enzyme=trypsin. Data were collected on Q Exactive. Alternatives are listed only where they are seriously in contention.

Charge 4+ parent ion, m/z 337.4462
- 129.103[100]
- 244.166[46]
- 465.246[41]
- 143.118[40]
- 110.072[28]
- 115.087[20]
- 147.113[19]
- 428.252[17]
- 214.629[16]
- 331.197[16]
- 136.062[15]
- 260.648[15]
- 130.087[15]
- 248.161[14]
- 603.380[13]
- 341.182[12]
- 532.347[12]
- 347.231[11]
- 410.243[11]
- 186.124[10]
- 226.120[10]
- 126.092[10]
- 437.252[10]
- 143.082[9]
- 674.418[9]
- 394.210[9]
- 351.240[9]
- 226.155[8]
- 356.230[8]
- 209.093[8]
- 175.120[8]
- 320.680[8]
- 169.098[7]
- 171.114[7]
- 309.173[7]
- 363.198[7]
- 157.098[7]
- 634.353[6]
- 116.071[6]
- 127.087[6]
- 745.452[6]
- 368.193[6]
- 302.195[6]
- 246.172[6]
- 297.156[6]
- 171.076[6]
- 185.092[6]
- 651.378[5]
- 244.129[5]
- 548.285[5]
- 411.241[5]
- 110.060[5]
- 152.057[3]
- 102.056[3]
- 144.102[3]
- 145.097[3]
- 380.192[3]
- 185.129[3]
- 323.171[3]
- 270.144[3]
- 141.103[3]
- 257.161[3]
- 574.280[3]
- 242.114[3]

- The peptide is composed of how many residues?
  It has 14 residues.

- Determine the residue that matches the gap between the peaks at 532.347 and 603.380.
  The difference is 71.033, which corresponds to alanine (A), residue mass 71.037.

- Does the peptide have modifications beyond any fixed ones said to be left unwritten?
  None to report.

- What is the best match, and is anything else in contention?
  1. AVDKSTAAAGKVTK 99%

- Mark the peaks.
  [(116.071, "y2-17^2"), (129.103, "y1-18"), (130.087, "y1-17"), (143.118, "a2"), (147.113, "y1"), (171.114, "b2"), (226.120, "internal-TAA-18"), (244.129, "internal-TAA"), (248.161, "y2"), (257.161, "internal-AGK"), (302.195, "y6^2"), (347.231, "y3"), (356.230, "internal-AGKV"), (532.347, "y5"), (603.380, "y6"), (674.418, "y7"), (745.452, "y8")]